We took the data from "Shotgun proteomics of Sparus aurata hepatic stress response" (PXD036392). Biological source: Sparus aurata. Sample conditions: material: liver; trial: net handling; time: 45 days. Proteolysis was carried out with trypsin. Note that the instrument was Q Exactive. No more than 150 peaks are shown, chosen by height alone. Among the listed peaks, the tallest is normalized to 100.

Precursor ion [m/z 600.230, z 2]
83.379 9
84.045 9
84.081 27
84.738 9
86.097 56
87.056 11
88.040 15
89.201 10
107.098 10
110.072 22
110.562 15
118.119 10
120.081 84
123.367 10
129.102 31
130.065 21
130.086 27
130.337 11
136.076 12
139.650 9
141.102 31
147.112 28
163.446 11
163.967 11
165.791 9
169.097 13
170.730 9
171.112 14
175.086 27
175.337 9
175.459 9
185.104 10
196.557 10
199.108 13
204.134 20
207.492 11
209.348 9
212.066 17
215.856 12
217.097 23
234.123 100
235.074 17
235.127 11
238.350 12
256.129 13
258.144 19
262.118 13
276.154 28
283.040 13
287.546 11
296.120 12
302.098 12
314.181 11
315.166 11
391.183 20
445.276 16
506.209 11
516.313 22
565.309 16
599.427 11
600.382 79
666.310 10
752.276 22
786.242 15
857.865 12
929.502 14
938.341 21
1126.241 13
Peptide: NFGEDMDDEK
Posterior probability: 99%
Formula: C48H70N12O22S
Monoisotopic mass: 1198.4448 Da
Backbone bonds with an ion: 6 of 9
Fragment matches:
147.11: y1
276.15: y2
391.18: y3
506.21: y4
752.28: y6
938.34: y8
262.12: b2
129.10: y1-H2O
130.09: y1-NH3
258.14: y2-H2O
87.06: a1
234.12: a2
302.10: internal-GED
84.05: imm. E-H2O
84.08: imm. K-NH3
88.04: imm. D
120.08: imm. F
235.13: a2 isotope